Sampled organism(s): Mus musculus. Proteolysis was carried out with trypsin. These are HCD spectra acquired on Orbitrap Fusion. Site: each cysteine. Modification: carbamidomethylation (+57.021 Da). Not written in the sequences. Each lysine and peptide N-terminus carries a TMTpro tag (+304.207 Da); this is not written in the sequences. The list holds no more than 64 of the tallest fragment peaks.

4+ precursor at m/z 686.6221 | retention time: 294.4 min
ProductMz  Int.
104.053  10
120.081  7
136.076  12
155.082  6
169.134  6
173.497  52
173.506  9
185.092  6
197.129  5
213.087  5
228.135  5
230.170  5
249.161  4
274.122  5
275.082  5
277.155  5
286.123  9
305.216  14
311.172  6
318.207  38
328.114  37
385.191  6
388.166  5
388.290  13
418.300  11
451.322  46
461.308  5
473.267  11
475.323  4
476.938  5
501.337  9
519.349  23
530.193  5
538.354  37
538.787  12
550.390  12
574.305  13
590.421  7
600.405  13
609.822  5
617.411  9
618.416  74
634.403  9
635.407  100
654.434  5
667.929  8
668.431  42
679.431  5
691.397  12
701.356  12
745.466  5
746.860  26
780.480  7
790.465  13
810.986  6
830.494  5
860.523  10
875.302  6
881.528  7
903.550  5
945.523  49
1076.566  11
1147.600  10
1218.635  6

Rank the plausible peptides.
LTVPDDMAANCIYLNIPSK
Confidence: 99%
Alternative assignments: none found

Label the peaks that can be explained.
M immonium	104.053
Y immonium	136.076
int VP-CO	169.134
int PS	185.092
int VP	197.129
int PD	213.087
int LN	228.135
int IY-CO	249.161
int CI	274.122
int NC	275.082
int IY	277.155
intact tag	305.216
y3++	318.207
int PDD	328.114
int NCI	388.166
b1	418.300
y1	451.322
b2-H2O	501.337
b2	519.349
int PDDMA	530.193
y2	538.354
a3	590.421
b3-H2O	600.405
b3	618.416
y3	635.407
b5	830.494
b6	945.523
b7	1076.566
b8	1147.600
b9	1218.635

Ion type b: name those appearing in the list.
b1, b2, b3, b5, b6, b7, b8 and b9.

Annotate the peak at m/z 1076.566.
That peak, m/z 1076.566, is b7: the first 7 residues (LTVPDDM), charge 1+.